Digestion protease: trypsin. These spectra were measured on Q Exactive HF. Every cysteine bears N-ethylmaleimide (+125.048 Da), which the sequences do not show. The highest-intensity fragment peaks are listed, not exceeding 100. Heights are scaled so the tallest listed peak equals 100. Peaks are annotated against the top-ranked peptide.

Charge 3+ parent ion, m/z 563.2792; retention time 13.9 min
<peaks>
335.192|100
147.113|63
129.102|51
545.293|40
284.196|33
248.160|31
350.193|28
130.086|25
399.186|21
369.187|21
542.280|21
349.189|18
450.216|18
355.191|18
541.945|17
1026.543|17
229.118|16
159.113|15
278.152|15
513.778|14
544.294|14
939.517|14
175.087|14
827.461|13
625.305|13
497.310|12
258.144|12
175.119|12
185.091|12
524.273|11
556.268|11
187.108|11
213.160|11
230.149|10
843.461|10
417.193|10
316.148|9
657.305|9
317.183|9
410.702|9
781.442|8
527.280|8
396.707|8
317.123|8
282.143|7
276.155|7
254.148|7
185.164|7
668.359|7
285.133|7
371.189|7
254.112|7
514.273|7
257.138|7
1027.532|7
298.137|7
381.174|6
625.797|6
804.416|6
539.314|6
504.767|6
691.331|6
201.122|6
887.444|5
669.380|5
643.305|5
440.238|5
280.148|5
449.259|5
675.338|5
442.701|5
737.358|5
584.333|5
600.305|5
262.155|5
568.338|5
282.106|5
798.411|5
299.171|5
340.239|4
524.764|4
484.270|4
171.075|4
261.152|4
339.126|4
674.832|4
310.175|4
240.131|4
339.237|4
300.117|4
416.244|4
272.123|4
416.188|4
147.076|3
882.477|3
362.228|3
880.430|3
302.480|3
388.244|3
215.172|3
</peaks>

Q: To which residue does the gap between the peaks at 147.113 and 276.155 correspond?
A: The gap equals 129.042 and corresponds to glutamate (E), which has a residue mass of 129.043.

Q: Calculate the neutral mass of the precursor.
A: 1686.816 Da, where the mass equals 3 times (m/z − 1.00728).

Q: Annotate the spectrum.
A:
129.102	y1-18
130.086	y1-17
147.113	y1
258.144	y2-18
276.155	y2
280.148	y4-18^2+
369.187	b6^2+
442.701	b7^2+
541.945	prec-64^3+
542.280	prec-64^3+ 13C
556.268	b9^2+
600.305	b5
657.305	b10^2+
691.331	y5
737.358	b6
804.416	y6

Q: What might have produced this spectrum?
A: RKEGEHM[Oxidation]INW[Oxidation]VEK
Posterior probability: 0.90

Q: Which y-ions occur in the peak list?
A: y1, y2, y5 and y6.

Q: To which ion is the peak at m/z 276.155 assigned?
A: It is y2 at m/z 276.155: the last 2 residues (EK), charge 1+.

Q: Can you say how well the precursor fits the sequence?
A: The m/z calculates to 563.2789, so the error is +0.6 ppm.